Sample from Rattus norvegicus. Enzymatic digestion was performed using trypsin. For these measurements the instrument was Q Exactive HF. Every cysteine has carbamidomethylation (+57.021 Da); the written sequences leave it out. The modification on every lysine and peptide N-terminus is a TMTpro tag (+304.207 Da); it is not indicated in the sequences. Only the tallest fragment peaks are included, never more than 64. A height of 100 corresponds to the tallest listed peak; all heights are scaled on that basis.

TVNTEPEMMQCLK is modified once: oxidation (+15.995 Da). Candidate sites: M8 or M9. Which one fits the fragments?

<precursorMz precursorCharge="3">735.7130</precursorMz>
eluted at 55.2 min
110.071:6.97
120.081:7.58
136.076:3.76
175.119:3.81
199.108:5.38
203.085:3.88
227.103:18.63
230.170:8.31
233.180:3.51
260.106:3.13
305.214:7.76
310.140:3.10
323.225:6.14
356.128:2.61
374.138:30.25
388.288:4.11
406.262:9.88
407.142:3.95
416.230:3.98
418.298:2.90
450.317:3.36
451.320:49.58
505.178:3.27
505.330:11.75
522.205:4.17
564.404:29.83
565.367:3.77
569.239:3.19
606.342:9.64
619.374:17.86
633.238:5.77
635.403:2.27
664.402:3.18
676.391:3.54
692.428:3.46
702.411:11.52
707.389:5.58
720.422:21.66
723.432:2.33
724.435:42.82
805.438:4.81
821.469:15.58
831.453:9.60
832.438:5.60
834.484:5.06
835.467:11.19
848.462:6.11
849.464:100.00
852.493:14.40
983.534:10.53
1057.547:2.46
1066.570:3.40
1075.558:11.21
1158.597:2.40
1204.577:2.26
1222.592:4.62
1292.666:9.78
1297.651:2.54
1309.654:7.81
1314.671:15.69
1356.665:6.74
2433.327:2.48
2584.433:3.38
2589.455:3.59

The evidence from y5 at 983.534 and b8 at 1222.592 fits M8 and not M9. M8 carries the modification: TVNTEPEM[Oxidation]MQCLK.

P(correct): 99%
Peak labels: 199.11: internal EP-CO, 227.10: internal EP, 260.11: internal MQ, 305.21: tag ion, 356.13: internal PEM[Oxidation]-H2O, 374.14: internal PEM[Oxidation], 406.26: b1, 407.14: internal M[Oxidation]MQ, 451.32: y1, 505.18: internal PEM[Oxidation]M, 505.33: b2, 564.40: y2, 619.37: b3, 633.24: internal PEM[Oxidation]MQ, 692.43: a4, 702.41: b4-H2O, 720.42: b4, 724.44: y3, 821.47: a5, 831.45: b5-H2O, 832.44: b5-NH3, 834.48: y4-H2O, 835.47: y4-NH3, 849.46: b5, 852.49: y4, 983.53: y5, 1057.55: b7-H2O, 1066.57: y6-CH4SO, 1075.56: b7, 1158.60: b8-CH4SO, 1204.58: b8-H2O, 1222.59: b8, 1292.67: y8-CH4SO, 1356.67: y8